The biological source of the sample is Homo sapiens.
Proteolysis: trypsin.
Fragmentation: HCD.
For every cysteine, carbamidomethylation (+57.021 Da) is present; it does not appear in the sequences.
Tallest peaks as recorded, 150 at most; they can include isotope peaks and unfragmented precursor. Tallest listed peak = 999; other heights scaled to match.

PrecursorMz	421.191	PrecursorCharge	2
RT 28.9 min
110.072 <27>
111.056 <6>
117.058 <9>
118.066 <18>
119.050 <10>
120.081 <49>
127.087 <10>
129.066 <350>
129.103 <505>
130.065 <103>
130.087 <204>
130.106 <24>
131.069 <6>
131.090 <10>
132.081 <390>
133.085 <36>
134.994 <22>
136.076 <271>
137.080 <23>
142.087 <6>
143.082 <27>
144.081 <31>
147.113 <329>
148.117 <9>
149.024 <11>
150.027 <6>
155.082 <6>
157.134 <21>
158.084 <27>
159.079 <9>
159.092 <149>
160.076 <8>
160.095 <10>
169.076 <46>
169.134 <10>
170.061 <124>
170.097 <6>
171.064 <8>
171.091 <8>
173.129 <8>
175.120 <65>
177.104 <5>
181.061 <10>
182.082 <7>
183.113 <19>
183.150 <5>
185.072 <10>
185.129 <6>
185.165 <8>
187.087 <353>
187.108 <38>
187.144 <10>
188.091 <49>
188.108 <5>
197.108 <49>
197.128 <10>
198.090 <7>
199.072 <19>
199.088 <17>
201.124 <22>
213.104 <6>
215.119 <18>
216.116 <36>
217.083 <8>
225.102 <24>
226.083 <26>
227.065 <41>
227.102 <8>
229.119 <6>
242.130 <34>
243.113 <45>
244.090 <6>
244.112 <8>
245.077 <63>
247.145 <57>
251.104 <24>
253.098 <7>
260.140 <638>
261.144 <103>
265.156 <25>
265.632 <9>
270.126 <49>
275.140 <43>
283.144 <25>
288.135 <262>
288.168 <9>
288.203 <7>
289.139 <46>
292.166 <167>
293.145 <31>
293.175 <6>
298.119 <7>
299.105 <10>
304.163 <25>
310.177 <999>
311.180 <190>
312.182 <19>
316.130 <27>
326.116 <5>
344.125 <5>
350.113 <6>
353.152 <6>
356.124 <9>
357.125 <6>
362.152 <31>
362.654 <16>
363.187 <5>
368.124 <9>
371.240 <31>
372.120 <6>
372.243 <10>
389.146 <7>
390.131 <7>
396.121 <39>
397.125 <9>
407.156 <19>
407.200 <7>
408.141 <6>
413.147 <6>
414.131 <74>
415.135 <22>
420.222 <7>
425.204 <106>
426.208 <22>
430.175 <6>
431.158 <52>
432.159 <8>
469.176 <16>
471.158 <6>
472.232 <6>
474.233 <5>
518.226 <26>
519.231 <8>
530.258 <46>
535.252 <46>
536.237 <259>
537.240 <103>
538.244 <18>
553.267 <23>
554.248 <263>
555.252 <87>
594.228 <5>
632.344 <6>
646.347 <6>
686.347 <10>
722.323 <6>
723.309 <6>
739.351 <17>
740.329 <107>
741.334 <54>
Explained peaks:
| m/z | ion |
|---|---|
| 147.113 | y(1) |
| 310.177 | y(2) |
| 425.204 | y(3) |
| 554.248 | y(4) |
| 740.329 | y(5) |
| 288.135 | b(2) |
| 129.103 | y(1)-H2O |
| 130.087 | y(1)-NH3 |
| 292.166 | y(2)-H2O |
| 536.237 | y(4)-H2O |
| 722.323 | y(5)-H2O |
| 362.152 | y(5)-NH3++ |
| 270.126 | b(2)-H2O |
| 260.140 | a(2) |
| 217.083 | int Q(+0.98)D-CO |
| 245.077 | int Q(+0.98)D |
| 316.130 | int WQ(+0.98) |
| 408.141 | int Q(+0.98)DY |
| 431.158 | int WQ(+0.98)D |
| 136.076 | Y immonium |
| 159.092 | W immonium |
| 130.106 | y(1)-H2O iso1 |
| 131.090 | y(1)-NH3 iso1 |
| 137.080 | Y immonium iso1 |
| 148.117 | y(1) iso1 |
| 160.095 | W immonium iso1 |
| 261.144 | a(2) iso1 |
| 289.139 | b(2) iso1 |
| 311.180 | y(2) iso1 |
| 312.182 | y(2) iso2 |
| 362.654 | y(5)-NH3++ iso1 |
| 426.208 | y(3) iso1 |
| 432.159 | int WQ(+0.98)D iso1 |
| 537.240 | y(4)-H2O iso1 |
| 538.244 | y(4)-H2O iso2 |
| 555.252 | y(4) iso1 |
| 741.334 | y(5) iso1 |
Likeliest peptide: TWQ(+0.98)DYK [very strong, 99%]
Theoretical neutral mass: 840.3654 Da; Matched intensity: 62%; Backbone bonds with an ion: 5 of 5; Residues whose order the peaks leave open: none